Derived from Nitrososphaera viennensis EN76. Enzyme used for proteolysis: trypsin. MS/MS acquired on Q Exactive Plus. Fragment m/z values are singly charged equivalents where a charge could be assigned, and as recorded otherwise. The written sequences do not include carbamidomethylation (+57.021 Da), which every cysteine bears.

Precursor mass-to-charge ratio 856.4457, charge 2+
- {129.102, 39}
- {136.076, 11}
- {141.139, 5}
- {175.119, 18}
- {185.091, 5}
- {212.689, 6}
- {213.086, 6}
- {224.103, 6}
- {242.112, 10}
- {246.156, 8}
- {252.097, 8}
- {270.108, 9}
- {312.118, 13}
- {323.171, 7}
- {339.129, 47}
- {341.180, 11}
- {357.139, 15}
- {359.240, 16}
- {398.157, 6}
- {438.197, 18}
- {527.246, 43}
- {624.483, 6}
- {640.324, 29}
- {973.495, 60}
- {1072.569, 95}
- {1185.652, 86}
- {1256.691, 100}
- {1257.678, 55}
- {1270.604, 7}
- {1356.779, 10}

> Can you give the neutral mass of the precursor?
The value is 1710.877 Da, the product of (m/z − 1.00728) and 2.

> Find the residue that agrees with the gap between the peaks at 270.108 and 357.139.
The two peaks differ by 87.031; this matches serine (S), residue mass 87.032.

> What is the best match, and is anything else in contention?
DPGSVALVEQELDIAR
ID confidence: 0.99

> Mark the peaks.
y(1) +R at 175.119, y(2) +A at 246.156, y(3) +I at 359.240, y(8) at 973.495, y(9) +V at 1072.569, y(10) +L at 1185.652, y(11) +A at 1256.691, b(2) +DP at 213.086, b(3) +G at 270.108, b(4) +S at 357.139, b(6) +VA at 527.246, b(7) +L at 640.324, b(3)-H2O at 252.097, b(4)-H2O at 339.129, b(5)-H2O at 438.197, a(2) at 185.091, a(3) at 242.112, internal-PGSV at 341.180

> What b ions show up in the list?
b2, b3, b4, b6 and b7.

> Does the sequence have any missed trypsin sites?
The peptide contains none.